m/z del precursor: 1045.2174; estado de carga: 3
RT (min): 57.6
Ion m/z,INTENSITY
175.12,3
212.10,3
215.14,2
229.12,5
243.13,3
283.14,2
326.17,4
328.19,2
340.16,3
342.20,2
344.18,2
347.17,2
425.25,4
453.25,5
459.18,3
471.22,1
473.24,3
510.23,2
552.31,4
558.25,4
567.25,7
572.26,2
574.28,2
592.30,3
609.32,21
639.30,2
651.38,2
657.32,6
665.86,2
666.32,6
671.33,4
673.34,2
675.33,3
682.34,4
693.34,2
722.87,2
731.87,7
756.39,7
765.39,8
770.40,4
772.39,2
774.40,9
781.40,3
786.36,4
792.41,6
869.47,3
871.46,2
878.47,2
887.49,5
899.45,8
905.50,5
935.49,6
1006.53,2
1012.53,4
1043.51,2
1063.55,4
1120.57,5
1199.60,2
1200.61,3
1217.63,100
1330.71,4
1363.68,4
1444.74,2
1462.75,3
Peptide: ELTFTTVLSDQQVVELIPGGAGIVVGYGDR
Certainty: very strong, 99%
Other contenders: none
Theoretical neutral mass: 3132.6343 Da; Precursor mass error: -1.3 ppm; Explained intensity: 77%; Measured neutral mass: 3132.630 Da
Fragment matches: 175.12 = y1 | 212.10 = internal PGG | 215.14 = a2 | 229.12 = internal VE | 243.13 = b2 | 283.14 = internal PGGA | 326.17 = b3-18 | 328.19 = internal VVE | 340.16 = internal PGGAG | 342.20 = internal VEL | 344.18 = b3 | 347.17 = y3 | 453.25 = internal PGGAGI | 459.18 = internal SDQQ | 471.22 = internal DQQV | 473.24 = b4-18 | 510.23 = y4 | 567.25 = y5 | 574.28 = b5-18 | 592.30 = b5 | 609.32 = y13^2 | 665.86 = y14^2 | 666.32 = y6 | 675.33 = b6-18 | 693.34 = b6 | 765.39 = y7 | 774.40 = b7-18 | 792.41 = b7 | 878.47 = y8 | 887.49 = b8-18 | 905.50 = b8 | 935.49 = y9 | 1006.53 = y10 | 1063.55 = y11 | 1120.57 = y12 | 1199.60 = y13-18 | 1200.61 = y13-17 | 1217.63 = y13 | 1330.71 = y14 | 1363.68 = b12 | 1444.74 = b13-18 | 1462.75 = b13

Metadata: The sample material stems from Homo sapiens. Digestion: trypsin. For these spectra the fragmentation method was HCD.